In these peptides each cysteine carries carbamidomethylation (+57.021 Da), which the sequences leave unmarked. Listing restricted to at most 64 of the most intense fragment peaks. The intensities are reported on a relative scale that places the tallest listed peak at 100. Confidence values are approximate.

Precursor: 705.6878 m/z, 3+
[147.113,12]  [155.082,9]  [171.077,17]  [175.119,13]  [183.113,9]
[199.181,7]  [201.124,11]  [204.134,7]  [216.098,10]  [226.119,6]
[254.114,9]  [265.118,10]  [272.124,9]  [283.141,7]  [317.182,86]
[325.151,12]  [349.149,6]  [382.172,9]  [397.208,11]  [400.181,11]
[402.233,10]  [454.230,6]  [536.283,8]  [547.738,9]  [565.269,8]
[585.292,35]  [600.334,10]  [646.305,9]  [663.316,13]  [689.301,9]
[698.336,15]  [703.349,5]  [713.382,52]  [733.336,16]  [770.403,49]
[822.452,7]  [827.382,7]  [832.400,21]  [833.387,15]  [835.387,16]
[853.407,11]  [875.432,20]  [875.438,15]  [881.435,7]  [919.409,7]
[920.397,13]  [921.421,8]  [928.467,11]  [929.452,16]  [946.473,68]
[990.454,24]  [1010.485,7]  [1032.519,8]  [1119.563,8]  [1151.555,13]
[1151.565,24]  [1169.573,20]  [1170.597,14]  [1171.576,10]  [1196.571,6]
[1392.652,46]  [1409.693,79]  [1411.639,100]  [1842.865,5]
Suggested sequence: GPVGPQGPQGAP(+15.99)GTQGP(+15.99)P(+15.99)GLP(+15.99)GK - 35%
Measured neutral mass: 2114.042 Da
Annotation:
317.182	y3
946.473	b11
713.382	y7
770.403	y8
585.292	y12²⁺
1151.565	y12-H2O
1169.573	y12
929.452	b11-NH3
875.438	b10
147.113	y1
928.467	b11-H2O
400.181	int P(+15.99)GTQ
397.208	int P(+15.99)P(+15.99)GL
600.334	y6
254.114	int P(+15.99)GT-H2O
272.124	int P(+15.99)GT
155.082	b2
536.283	b6
565.269	int PQGPQG
204.134	y2
283.141	int GPQ
881.435	y9-NH3
454.230	int P(+15.99)GLP(+15.99)G

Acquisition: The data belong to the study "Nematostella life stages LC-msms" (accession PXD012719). The sample was prepared from Nematostella vectensis. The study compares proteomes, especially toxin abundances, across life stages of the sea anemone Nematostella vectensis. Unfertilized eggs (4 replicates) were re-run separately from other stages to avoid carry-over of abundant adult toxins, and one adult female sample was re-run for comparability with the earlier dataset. The digesting enzyme was trypsin. Acquired on Q Exactive. Peaks come from MaxQuant's processed lists, in which most multiply charged fragments are given as 1+.